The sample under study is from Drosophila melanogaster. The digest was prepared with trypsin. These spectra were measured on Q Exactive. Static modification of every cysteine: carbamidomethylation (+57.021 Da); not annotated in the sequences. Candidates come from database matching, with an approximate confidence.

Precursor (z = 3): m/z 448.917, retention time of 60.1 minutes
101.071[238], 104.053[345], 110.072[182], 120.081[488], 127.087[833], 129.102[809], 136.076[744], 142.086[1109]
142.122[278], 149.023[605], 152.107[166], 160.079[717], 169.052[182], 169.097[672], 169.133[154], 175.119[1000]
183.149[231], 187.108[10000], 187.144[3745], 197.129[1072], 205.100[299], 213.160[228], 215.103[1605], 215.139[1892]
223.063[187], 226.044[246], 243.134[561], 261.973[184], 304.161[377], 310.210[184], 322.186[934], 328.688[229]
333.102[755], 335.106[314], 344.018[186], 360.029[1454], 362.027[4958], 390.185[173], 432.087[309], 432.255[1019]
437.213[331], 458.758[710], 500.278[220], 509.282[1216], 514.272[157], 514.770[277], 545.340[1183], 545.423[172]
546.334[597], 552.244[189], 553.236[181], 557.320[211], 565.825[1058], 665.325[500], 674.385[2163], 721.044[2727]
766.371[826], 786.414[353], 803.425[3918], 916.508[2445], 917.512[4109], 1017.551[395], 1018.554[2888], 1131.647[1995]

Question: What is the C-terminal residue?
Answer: Residue: arginine (R).

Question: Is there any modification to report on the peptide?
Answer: No, there is none to report.

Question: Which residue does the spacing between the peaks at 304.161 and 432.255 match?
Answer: Here the gap is 128.094, a match for lysine (K) with its residue mass of 128.095.

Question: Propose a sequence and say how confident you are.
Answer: DVLTLEELKER, 99%

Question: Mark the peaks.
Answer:
ion	m/z
y1	175.12
a2	187.11
int(LT-CO)	187.14
int(LT-H2O)	197.13
int(VL)	213.16
b2	215.10
int(LT)	215.14
int(LE)	243.13
y2	304.16
y5-H2O 2+	328.69
y3	432.26
y7 2+	458.76
y8-H2O 2+	500.28
y8 2+	509.28
y4	545.34
y9 2+	565.83
y5	674.39
y6	803.43
y7	916.51
y8	1017.55